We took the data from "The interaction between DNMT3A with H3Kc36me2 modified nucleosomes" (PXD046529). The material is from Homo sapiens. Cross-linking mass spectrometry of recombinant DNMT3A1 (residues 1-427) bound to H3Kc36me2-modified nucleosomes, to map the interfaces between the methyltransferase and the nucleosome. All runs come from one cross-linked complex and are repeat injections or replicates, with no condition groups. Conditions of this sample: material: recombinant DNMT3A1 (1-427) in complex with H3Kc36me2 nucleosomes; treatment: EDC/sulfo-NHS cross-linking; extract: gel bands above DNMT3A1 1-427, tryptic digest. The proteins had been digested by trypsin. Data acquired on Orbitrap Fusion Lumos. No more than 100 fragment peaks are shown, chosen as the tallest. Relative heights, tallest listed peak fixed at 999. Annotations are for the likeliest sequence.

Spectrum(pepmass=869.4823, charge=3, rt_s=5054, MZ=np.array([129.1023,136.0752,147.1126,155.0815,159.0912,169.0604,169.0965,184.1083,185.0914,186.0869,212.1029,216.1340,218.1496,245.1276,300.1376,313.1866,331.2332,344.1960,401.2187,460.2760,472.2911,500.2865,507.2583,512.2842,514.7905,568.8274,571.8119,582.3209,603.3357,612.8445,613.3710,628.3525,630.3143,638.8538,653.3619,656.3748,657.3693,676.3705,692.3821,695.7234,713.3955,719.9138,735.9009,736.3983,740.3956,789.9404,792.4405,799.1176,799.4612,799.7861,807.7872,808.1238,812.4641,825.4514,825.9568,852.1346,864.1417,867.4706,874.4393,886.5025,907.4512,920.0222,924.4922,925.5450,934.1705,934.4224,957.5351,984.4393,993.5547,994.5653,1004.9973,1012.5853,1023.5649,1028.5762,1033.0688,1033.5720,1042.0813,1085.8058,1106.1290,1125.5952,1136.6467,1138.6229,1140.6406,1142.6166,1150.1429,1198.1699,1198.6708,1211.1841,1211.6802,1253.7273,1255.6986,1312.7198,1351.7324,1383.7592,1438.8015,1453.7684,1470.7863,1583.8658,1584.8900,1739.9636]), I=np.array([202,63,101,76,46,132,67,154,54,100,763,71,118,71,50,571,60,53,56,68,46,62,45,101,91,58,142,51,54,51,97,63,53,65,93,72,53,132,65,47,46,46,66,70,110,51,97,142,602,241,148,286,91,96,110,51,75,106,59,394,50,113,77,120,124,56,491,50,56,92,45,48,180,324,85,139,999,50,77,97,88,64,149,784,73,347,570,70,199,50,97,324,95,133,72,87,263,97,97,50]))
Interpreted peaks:
  147.1126 y1 +K
  218.1496 y2 +A
  331.2332 y3 +L
  460.2760 y4 +E
  799.4612 y7 +PNK
  886.5025 y8 +S
  957.5351 y9 +A
  1028.5762 y10 +A
  514.7905 y10(2+)
  1142.6166 y11 +N
  571.8119 y11(2+)
  1255.6986 y12 +I
  628.3525 y12(2+)
  1312.7198 y13 +G
  1383.7592 y14 +A
  692.3821 y14(2+)
  1470.7863 y15 +S
  735.9009 y15(2+)
  1583.8658 y16 +L
  792.4405 y16(2+)
  1739.9636 y18 +GV
  920.0222 y19(2+) +V
  993.5547 y20(2+) +F
  1042.0813 y21(2+) +P
  1106.1290 y22(2+) +K
  1198.1699 y24(2+) +PS
  799.1176 y24(3+)
  212.1029 b2 +[Delta:H(2)C(2)]-GQ
  867.4706 b8
  924.4922 b9 +G
  1023.5649 b10 +V
  512.2842 b10(2+)
  1136.6467 b11 +L
  568.8274 b11(2+)
  1351.7324 b14 +SAG
  676.3705 b14(2+)
  789.9404 b16(2+) +IN
  825.4514 b17(2+) +A
  129.1023 y1-H2O
  1125.5952 y11-NH3
  1453.7684 y15-NH3
  1033.0688 y21-H2O(2+)
  1033.5720 y21-NH3(2+)
  1140.6406 y23-H2O(2+)
  507.2583 b5-NH3
  638.8538 b13-H2O(2+)
  184.1083 a2
  185.0914 int. PS
  186.0869 int. NA
  216.1340 int. SK
  245.1276 int. PF
  313.1866 int. PSK
  344.1960 int. PFV
  401.2187 int. PFVG
  472.2911 int. KPFV
  500.2865 int. PFVGV
  582.3209 int. PNKEL
  613.3710 int. PFVGVL
  653.3619 int. PNKELA
  656.3748 int. PSKPFV
  736.3983 y15(2+) 13C
  825.9568 b17(2+) 13C
  1198.6708 y24(2+) 13C
Best candidate: [Delta:H(2)C(2)]-GQPSKPFVGVLSAGINAASPNKELAK, favoured